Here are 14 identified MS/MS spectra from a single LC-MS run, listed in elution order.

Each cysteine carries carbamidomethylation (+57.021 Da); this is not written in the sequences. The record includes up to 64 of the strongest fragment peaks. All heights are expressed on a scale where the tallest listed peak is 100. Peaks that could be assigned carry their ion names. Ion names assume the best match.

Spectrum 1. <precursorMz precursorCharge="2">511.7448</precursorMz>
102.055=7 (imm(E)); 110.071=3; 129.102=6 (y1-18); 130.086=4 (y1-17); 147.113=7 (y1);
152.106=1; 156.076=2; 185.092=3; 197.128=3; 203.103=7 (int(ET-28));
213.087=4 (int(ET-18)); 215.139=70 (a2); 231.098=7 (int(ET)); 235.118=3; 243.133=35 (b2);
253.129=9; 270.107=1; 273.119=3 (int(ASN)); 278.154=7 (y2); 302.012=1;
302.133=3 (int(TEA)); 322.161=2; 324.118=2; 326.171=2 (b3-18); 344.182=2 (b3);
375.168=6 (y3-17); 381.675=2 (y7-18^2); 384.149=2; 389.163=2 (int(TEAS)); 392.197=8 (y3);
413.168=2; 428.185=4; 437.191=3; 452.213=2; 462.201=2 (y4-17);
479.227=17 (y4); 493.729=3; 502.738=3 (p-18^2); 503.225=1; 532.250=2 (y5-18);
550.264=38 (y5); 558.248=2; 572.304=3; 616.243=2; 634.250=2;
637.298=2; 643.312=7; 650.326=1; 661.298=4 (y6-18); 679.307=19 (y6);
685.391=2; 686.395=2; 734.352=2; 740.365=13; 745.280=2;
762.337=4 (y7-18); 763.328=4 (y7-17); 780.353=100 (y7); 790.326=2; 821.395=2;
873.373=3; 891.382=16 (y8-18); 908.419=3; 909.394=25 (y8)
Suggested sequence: LETEASNMK - 99%
Modified residues: none; Elemental formula: C41H71N11O17S; Monoisotopic mass: 1021.4750 Da; Intensity explained: 81%

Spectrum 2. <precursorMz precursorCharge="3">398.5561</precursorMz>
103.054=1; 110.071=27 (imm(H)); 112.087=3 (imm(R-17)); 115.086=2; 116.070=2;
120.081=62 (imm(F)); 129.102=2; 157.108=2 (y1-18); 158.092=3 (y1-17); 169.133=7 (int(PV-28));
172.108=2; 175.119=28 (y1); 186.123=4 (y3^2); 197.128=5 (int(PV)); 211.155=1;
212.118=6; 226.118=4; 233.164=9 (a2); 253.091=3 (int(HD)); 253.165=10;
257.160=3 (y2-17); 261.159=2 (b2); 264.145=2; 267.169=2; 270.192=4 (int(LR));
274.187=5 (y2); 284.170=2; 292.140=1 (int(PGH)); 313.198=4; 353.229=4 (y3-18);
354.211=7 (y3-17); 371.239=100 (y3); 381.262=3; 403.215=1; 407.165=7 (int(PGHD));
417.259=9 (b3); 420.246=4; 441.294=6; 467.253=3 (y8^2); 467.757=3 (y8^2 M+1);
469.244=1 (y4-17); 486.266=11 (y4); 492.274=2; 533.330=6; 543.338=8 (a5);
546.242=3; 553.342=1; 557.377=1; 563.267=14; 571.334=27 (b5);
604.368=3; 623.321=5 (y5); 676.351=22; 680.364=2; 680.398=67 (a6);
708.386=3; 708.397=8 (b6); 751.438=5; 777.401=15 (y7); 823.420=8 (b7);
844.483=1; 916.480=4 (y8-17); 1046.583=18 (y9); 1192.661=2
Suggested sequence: FLRPGHDPVR - 99%
Modified residues: none; Elemental formula: C54H84N18O13; Monoisotopic mass: 1192.6465 Da; Intensity explained: 80%

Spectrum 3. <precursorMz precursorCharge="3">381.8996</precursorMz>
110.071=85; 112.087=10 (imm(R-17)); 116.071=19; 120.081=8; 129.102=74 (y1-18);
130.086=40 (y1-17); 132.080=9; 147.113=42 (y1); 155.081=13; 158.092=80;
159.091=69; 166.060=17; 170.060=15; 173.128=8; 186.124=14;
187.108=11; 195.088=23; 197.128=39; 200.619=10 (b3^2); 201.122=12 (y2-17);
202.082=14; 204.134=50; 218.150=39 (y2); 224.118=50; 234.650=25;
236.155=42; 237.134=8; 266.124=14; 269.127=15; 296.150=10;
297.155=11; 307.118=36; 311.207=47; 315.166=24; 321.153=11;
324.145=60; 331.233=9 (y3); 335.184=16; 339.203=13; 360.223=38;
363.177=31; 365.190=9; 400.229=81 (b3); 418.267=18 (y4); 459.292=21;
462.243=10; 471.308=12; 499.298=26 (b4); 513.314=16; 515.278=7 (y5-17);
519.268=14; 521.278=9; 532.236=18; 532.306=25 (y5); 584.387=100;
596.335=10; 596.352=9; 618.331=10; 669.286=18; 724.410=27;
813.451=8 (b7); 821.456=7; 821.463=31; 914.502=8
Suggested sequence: RKDVLNSLAK - 99%
Modified residues: none; Elemental formula: C49H90N16O15; Monoisotopic mass: 1142.6772 Da; Intensity explained: 24%

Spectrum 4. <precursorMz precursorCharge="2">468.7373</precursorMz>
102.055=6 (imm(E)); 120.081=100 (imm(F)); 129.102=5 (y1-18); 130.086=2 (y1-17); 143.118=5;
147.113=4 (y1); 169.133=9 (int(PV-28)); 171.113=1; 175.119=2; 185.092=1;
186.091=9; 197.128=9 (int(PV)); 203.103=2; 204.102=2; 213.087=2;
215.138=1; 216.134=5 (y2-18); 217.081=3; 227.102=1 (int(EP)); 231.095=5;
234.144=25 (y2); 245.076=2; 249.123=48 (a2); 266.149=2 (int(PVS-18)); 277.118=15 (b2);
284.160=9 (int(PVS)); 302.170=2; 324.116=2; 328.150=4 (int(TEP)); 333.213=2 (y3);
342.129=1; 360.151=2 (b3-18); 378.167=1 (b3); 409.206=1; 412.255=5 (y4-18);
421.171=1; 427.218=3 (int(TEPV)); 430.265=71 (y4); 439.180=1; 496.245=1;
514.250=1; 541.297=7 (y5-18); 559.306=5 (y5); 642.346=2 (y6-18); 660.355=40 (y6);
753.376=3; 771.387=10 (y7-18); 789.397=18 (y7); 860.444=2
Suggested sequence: FETEPVSK - 99%
Modified residues: none; Elemental formula: C42H65N9O15; Monoisotopic mass: 935.4600 Da; Intensity explained: 89%

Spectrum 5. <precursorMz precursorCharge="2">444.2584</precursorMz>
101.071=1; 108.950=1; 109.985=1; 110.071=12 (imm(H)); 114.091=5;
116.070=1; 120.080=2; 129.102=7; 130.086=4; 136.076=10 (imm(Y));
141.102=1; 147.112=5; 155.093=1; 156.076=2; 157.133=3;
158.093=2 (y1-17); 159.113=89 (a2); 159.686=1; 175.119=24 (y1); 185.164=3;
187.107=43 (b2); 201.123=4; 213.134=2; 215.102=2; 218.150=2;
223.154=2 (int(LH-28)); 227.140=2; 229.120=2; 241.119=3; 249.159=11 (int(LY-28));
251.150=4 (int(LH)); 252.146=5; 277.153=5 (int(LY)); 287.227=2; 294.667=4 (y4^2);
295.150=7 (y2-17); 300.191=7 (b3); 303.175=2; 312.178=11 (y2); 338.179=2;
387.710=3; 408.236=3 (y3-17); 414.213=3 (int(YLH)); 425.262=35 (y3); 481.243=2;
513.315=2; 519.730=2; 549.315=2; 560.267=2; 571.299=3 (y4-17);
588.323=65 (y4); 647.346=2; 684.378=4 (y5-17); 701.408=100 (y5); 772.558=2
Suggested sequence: SVLYLHR - 98%
Modified residues: none; Elemental formula: C41H66N12O10; Monoisotopic mass: 886.5025 Da; Intensity explained: 84%

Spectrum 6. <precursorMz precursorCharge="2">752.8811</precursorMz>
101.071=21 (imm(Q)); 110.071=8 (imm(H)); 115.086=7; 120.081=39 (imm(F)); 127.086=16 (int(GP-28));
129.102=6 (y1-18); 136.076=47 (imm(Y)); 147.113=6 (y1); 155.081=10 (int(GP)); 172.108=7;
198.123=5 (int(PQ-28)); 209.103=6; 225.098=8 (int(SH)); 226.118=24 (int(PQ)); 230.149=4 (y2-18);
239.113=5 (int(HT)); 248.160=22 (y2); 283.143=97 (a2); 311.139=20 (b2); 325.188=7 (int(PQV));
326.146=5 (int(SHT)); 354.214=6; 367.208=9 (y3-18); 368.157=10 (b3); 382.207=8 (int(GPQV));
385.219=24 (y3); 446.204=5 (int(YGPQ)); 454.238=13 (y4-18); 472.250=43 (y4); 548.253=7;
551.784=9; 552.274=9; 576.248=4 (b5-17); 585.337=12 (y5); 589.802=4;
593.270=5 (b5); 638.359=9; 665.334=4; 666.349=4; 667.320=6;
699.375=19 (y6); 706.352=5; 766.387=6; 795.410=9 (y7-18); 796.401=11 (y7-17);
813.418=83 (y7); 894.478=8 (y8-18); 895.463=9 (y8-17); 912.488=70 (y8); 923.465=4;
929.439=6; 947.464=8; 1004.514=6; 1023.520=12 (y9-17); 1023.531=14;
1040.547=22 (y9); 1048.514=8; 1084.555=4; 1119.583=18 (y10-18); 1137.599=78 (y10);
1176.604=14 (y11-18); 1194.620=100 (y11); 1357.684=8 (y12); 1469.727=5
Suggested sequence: FYGPQVNNISHTK - 99%
Modified residues: none; Elemental formula: C68H101N19O20; Monoisotopic mass: 1503.7470 Da; Intensity explained: 87%

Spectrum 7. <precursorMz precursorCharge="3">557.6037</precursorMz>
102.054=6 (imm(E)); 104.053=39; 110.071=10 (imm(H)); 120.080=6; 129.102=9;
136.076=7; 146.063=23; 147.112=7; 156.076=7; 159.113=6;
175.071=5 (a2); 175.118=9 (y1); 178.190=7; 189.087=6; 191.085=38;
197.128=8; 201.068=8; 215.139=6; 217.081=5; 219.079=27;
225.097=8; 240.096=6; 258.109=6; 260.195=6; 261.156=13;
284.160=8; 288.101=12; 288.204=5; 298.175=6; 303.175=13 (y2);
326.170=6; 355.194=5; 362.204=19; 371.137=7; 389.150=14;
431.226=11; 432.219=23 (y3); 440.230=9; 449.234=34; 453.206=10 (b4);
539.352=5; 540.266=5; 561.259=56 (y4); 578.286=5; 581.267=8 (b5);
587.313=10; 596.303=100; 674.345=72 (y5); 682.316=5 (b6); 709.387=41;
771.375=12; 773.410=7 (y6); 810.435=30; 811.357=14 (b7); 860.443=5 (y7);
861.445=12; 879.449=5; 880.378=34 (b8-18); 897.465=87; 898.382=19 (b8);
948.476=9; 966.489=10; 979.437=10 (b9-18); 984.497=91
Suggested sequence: DSLHQTESVLEEQR - 99%
Modified residues: none; Elemental formula: C68H111N21O28; Monoisotopic mass: 1669.7907 Da; Intensity explained: 28%

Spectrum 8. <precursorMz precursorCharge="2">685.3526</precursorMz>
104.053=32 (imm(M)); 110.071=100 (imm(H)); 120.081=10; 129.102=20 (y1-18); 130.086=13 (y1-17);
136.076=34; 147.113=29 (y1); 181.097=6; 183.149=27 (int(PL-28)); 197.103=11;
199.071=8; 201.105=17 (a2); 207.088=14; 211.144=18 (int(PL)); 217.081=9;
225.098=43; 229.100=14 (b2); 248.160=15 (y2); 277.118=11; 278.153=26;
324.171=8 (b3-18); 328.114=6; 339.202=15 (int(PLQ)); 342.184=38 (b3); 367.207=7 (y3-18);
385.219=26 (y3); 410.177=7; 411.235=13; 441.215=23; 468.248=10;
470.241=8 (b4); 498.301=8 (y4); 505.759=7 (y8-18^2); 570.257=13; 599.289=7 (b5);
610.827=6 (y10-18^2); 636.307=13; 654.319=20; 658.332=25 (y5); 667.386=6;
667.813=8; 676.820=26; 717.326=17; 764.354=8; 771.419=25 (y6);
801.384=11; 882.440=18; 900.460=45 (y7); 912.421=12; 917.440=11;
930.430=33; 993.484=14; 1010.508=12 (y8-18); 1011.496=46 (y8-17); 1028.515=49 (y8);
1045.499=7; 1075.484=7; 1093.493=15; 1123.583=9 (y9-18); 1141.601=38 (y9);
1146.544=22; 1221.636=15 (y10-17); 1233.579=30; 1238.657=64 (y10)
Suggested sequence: MPLQELCLHTK - 99%
Modified residues: only the fixed ones; Elemental formula: C59H100N16O17S2; Monoisotopic mass: 1368.6894 Da; Intensity explained: 59%

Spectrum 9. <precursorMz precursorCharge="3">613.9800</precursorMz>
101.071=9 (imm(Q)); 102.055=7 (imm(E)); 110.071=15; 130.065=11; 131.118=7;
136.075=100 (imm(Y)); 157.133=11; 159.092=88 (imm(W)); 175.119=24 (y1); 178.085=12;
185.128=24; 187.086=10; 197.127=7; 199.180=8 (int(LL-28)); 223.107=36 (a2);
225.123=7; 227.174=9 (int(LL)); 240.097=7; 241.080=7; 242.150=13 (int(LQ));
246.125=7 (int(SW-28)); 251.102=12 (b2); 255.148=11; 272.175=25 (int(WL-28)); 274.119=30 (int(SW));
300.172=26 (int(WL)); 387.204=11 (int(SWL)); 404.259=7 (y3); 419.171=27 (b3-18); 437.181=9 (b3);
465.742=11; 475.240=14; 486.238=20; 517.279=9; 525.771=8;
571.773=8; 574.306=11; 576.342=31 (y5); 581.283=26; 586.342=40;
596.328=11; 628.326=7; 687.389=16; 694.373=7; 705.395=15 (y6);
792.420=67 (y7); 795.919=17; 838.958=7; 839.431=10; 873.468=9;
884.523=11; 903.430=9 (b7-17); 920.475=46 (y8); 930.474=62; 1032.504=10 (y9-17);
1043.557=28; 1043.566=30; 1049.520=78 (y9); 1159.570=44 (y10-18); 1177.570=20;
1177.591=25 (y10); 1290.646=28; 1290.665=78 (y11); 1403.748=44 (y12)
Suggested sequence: YSWLLQEQSETATKR - 99%
Modified residues: none; Elemental formula: C81H126N22O27; Monoisotopic mass: 1838.9163 Da; Intensity explained: 63%

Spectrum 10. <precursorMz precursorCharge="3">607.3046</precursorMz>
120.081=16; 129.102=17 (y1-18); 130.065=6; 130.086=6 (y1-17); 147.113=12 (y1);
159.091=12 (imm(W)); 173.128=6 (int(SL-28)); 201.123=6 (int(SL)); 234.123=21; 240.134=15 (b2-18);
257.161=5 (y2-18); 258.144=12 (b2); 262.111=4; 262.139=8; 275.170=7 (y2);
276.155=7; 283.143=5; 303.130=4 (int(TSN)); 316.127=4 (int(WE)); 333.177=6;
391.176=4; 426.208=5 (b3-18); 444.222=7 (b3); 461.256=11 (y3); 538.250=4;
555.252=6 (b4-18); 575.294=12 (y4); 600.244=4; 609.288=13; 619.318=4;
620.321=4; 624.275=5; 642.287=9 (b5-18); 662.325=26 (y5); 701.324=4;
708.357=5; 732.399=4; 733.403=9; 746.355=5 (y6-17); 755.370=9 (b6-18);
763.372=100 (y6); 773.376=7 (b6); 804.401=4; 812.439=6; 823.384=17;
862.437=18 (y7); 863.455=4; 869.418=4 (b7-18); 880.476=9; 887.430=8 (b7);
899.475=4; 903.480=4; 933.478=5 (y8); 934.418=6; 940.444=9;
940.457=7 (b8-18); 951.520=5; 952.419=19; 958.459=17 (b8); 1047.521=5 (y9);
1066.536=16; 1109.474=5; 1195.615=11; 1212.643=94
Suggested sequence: EKWESLNAVTSNWQK - 99%
Modified residues: none; Elemental formula: C81H122N22O26; Monoisotopic mass: 1818.8901 Da; Intensity explained: 51%

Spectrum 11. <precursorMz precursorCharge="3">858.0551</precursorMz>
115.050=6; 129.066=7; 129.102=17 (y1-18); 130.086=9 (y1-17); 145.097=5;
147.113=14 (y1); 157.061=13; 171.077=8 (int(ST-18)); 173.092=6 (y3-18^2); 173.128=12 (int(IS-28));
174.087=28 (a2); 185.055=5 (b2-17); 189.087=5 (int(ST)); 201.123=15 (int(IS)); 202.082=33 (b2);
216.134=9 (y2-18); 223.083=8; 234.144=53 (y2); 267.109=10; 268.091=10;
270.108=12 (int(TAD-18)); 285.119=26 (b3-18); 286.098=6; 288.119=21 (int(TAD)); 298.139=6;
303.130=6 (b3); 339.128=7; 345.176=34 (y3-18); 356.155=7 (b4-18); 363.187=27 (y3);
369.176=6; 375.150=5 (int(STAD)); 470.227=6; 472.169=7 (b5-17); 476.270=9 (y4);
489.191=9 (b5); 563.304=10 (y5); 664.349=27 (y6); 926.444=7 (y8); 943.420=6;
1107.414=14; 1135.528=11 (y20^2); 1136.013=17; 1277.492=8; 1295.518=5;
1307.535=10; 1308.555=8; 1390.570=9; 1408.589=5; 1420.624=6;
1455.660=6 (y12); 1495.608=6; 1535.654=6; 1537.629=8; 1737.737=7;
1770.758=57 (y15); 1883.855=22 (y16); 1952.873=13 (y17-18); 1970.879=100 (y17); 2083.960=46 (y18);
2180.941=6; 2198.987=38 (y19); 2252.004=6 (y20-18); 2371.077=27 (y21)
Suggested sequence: NSTADISIGEEEREDFDTSIESK - 99%
Modified residues: none; Elemental formula: C105H166N28O47; Monoisotopic mass: 2571.1460 Da; Intensity explained: 78%

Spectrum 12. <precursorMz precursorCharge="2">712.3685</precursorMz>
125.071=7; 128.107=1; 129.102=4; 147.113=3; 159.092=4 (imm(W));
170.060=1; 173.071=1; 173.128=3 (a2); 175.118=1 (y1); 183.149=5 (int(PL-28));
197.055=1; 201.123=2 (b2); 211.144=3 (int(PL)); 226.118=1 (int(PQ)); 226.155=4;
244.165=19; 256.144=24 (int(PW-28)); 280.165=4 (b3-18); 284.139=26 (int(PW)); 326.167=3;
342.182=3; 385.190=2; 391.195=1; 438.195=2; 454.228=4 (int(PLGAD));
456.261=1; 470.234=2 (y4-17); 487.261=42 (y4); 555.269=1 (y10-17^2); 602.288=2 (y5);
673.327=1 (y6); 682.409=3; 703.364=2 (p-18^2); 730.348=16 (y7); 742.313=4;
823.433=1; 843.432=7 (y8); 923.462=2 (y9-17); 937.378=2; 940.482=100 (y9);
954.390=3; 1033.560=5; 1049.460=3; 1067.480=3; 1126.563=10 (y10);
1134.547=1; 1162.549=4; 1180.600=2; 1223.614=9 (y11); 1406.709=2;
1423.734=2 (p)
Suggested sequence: VTPWPLGADPQSR - 99%
Modified residues: none; Elemental formula: C64H98N18O19; Monoisotopic mass: 1422.7256 Da; Intensity explained: 76%

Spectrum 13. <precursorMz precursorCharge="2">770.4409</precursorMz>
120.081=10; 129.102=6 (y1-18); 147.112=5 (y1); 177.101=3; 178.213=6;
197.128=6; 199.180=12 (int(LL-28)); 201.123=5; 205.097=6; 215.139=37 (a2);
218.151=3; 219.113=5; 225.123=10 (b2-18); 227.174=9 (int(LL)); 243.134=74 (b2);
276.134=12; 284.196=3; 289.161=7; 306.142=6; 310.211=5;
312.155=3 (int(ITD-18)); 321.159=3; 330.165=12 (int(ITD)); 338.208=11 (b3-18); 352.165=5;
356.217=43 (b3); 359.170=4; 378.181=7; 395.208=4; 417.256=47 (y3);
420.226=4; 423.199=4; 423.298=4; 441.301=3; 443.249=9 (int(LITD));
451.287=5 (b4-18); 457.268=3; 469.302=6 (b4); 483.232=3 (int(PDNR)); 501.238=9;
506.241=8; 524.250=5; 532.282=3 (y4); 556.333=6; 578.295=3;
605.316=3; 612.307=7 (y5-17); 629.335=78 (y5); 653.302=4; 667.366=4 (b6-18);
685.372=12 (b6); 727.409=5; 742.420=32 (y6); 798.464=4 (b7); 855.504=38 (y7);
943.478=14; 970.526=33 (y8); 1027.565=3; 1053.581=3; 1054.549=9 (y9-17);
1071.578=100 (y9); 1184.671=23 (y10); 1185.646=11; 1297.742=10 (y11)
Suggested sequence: ELLITDLLPDNRK - 99%
Modified residues: none; Elemental formula: C68H118N18O22; Monoisotopic mass: 1538.8668 Da; Intensity explained: 77%

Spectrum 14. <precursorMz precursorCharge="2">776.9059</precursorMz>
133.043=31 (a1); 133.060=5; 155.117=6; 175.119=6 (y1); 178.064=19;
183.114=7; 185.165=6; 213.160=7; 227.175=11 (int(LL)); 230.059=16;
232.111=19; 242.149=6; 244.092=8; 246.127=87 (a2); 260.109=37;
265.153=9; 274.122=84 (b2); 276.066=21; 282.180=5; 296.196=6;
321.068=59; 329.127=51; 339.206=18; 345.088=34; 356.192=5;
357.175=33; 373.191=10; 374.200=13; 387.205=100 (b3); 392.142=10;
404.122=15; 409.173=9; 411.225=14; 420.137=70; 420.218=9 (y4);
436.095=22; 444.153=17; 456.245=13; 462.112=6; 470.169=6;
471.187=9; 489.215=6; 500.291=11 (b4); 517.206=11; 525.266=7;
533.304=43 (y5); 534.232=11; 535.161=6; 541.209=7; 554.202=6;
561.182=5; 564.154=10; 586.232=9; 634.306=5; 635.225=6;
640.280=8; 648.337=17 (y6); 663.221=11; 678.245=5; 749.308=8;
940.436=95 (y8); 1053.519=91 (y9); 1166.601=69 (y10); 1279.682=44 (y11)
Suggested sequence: CLLLLYEDIGTSR - 99%
Modified residues: only the fixed ones; Elemental formula: C68H113N17O22S; Monoisotopic mass: 1551.7967 Da; Intensity explained: 49%

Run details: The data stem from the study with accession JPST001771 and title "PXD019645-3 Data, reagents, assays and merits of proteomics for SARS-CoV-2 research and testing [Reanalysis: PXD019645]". Sample conditions: material: cells. Proteins were cut into peptides with trypsin. Instrument | Orbitrap Fusion Lumos.